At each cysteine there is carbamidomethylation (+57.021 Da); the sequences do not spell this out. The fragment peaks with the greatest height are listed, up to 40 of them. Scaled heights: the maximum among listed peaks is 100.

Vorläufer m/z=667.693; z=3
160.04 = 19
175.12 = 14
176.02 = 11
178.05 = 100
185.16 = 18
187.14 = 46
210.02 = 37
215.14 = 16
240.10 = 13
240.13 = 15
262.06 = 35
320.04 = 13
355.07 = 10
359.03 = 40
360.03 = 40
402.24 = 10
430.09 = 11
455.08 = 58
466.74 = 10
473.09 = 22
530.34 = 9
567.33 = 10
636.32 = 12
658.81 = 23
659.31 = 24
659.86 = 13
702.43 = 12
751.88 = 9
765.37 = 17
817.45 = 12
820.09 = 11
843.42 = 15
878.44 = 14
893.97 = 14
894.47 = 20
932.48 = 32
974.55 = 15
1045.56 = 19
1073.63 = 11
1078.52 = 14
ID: TLEKNQEILDDTAKNLR [almost certain, 99%]
Modifications: none
Chemical formula: C84H145N25O31
Share of listed intensity explained: 27%
Backbone bonds with an ion: 9 of 16
From protein: Transport and Golgi organization protein 1 homolog (MIA3, Q5JRA6)
Organism: Homo sapiens
Order not fixed by the main ion series: T1-L2, E3-E7, T12-A13, N15-L16
Assigned peaks: y1 175.12, a2 187.14, b2 215.14, y3 402.24, y8²⁺ 466.74, y4 530.34, y6 702.43, y7 817.45, b7 843.42, y15²⁺ 893.97, y15²⁺ isotope 894.47, y8 932.48, y9 1045.56

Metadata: The study covers Homo sapiens and Mus musculus. Proteins were digested with trypsin. Instrument for these spectra: Q Exactive.